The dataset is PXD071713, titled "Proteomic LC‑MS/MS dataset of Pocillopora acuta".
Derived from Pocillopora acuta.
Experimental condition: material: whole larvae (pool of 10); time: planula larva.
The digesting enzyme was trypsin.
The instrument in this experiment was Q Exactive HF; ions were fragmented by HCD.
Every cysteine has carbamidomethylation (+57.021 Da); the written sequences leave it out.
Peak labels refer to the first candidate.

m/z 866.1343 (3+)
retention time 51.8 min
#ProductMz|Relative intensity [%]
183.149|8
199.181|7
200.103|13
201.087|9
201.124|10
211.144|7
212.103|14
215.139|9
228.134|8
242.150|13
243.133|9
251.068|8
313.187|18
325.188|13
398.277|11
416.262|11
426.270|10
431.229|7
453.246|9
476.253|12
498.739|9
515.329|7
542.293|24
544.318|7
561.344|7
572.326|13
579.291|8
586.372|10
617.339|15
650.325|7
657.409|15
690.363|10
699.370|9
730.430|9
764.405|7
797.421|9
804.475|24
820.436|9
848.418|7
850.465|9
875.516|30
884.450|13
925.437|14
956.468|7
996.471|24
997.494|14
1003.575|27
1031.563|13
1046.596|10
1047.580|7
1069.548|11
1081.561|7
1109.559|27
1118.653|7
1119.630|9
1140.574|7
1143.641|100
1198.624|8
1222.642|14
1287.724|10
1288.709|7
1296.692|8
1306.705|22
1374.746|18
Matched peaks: 416.262 [y3 +LQR] | 515.329 [y4 +V] | 586.372 [y5 +A] | 657.409 [y6 +A] | 804.475 [y7 +F] | 875.516 [y8 +A] | 1003.575 [y9 +Q] | 1287.724 [y12 +GNL] | 1374.746 [y13 +S] | 925.437 [b8] | 996.471 [b9 +A] | 498.739 [b9²⁺] | 1109.559 [b10 +L] | 1222.642 [b11 +L] | 797.421 [b15²⁺] | 997.494 [b19-NH3²⁺] | 1081.561 [a10] | 242.150 [internal AAV] | 313.187 [internal LQA]
Top hit: ERNPELADALLSGNLQAFAAVLQR
How sure: very high
Could also be: -
Mods: none
Formula: C113H186N34O36
Monoisotopic mass: 2595.3769 Da
Mass error: +1.6 ppm
Share of listed intensity explained: 36%
Backbone bonds with an ion: 12 of 23
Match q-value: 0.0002
Order not fixed by the main ion series: E1-D8, G13-L15, L22-R24